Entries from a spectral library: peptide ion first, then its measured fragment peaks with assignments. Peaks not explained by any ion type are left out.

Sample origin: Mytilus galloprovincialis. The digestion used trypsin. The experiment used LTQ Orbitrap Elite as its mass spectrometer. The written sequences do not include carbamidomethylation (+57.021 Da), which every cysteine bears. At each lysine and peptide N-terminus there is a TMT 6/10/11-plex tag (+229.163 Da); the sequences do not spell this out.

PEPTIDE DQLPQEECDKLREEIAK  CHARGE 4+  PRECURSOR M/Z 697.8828
101.070 118 imm. Q
102.054 51 imm. E
230.170 785 intact tag
345.197 453 b1+
355.161 56 int. PQE
376.276 260 y1+
447.312 263 y2+
473.255 999 b2+
558.345 360 a3+
560.396 140 y3+
586.339 972 b3+
689.435 83 y4+
800.479 61 y5-H2O+
811.453 95 b5+
818.482 98 y5+
860.490 63 y10++
989.540 85 y12++
1444.927 256 y8+
2089.088 126 y13-NH3+
2203.172 366 y14+
Conf.: secure

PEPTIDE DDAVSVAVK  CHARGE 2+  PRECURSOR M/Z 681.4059
230.170 999 intact tag
258.144 71 int. AVS
345.197 242 b1+
376.276 552 y1+
460.224 990 b2+
475.344 282 y2+
503.266 147 a3+
531.261 712 b3+
546.381 381 y3+
602.335 249 a4+
630.330 500 b4+
645.450 142 y4+
689.367 113 a5+
699.351 222 b5-H2O+
717.362 767 b5+
732.482 316 y5+
788.436 187 a6+
798.419 188 b6-H2O+
816.431 385 b6+
831.552 83 y6+
859.474 54 a7+
887.467 429 b7+
902.588 101 y7+
986.535 107 b8+
1017.608 51 y8+
1361.804 462 precursor+
Conf.: secure

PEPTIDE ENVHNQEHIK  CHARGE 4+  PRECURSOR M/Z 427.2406
101.071 13 imm. Q
102.055 26 imm. E
110.071 999 imm. H
223.155 33 int. HI-CO
230.170 216 intact tag
243.109 59 int. NQ
249.098 25 int. EH-H2O
251.150 13 int. HI
252.109 48 int. HN
258.108 11 int. QE
267.109 31 int. EH
331.218 69 a1+
359.213 202 b1+
372.151 21 int. NQE
376.276 577 y1+
380.168 19 int. HNQ
473.255 462 b2+
489.360 330 y2+
509.211 56 int. HNQE
544.330 232 a3+
572.325 332 b3+
626.420 134 y3+
681.390 84 a4+
709.384 172 b4+
737.451 12 y4-H2O+
755.461 29 y4+
823.426 182 b5+
923.490 29 a6+
934.464 20 b6-NH3+
951.481 125 b6+
997.557 25 y6+
1063.502 12 b7-NH3+
1080.518 63 b7+
Conf.: secure

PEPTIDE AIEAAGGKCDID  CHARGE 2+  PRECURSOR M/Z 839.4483
230.170 999 intact tag
273.212 295 a1+
301.207 582 b1+
386.296 143 a2+
414.291 247 b2+
472.306 16 int. GGK
515.339 105 a3+
543.334 374 b3+
586.378 62 a4+
614.371 245 b4+
633.322 22 int. KCD
657.414 35 a5+
685.408 136 b5+
690.343 29 int. GKCD
742.430 81 b6+
799.451 63 b7+
879.446 29 y5+
936.464 58 y6+
993.489 119 y7+
1064.524 92 y8+
1135.557 73 y9+
1264.605 47 y10+
1431.768 144 b10+
1677.886 78 precursor+
Conf.: secure

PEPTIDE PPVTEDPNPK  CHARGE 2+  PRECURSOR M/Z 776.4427
230.170 999 intact tag
298.176 16 int. PVT
327.223 38 b1+
346.125 17 int. TED
376.275 72 y1+
473.329 570 y2+
495.349 88 a3+
523.344 68 b3+
542.246 36 int. PVTED
570.345 33 y3-NH3+
587.371 59 y3+
596.396 15 a4+
624.394 56 b4+
639.298 70 int. PVTEDP
666.413 16 y4-H2O+
667.401 23 y4-NH3+
684.424 482 y4+
725.438 30 a5+
753.438 51 b5+
799.449 33 y5+
850.452 14 b6-H2O+
868.462 351 b6+
965.520 20 b7+
1029.537 25 y7+
1051.560 42 a8+
1079.559 57 b8+
1225.666 55 y9+
Conf.: secure